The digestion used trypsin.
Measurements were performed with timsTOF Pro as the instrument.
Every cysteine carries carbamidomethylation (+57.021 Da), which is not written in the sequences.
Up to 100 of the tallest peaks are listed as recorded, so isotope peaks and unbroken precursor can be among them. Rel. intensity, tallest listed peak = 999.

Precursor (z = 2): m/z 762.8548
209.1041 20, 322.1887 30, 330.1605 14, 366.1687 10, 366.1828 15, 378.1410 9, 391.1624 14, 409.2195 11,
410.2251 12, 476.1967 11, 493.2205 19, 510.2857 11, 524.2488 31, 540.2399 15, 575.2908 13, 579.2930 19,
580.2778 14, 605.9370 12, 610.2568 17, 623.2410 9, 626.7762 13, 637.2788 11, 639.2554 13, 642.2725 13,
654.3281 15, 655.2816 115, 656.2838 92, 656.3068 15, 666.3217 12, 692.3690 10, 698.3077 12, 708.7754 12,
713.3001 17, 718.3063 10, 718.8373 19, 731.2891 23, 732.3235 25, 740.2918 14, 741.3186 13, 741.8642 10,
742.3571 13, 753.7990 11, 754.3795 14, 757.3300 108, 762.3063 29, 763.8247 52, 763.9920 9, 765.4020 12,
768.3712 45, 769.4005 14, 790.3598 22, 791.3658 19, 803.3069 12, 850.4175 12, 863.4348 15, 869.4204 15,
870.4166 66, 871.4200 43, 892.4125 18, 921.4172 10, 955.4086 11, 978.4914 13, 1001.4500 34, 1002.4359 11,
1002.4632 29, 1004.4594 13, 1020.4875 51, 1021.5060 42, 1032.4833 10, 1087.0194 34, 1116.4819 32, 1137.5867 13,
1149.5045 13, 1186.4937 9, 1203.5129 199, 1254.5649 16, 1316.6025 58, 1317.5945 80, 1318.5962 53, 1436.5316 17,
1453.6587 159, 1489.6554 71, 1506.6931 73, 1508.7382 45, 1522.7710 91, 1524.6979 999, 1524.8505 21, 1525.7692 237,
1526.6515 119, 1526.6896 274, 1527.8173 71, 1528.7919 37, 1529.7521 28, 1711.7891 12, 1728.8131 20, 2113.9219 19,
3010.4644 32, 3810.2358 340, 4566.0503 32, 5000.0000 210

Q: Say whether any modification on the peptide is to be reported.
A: No, none to report.

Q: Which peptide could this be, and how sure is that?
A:
  AHLSDMLTYGCTR: 99%

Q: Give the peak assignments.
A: y4 at 493.2205 | y6 at 757.3300 | y7 at 870.4166 | y8 at 1001.4500 | y9 at 1116.4819 | y10 at 1203.5129 | y11 at 1316.6025 | y12 at 1453.6587 | b2 at 209.1041 | b3 at 322.1887 | b4 at 409.2195 | b5 at 524.2488 | b6 at 655.2816 | b7 at 768.3712 | b8 at 869.4204 | b9 at 1032.4833 | y4-NH3 at 476.1967 | y5-NH3 at 639.2554 | y10-NH3 at 1186.4937 | b6-H2O at 637.2788 | prec at 1524.6979 | b6 isotope at 656.2838 | y7 isotope at 871.4200 | y11 isotope at 1317.5945 | y11 2nd isotope at 1318.5962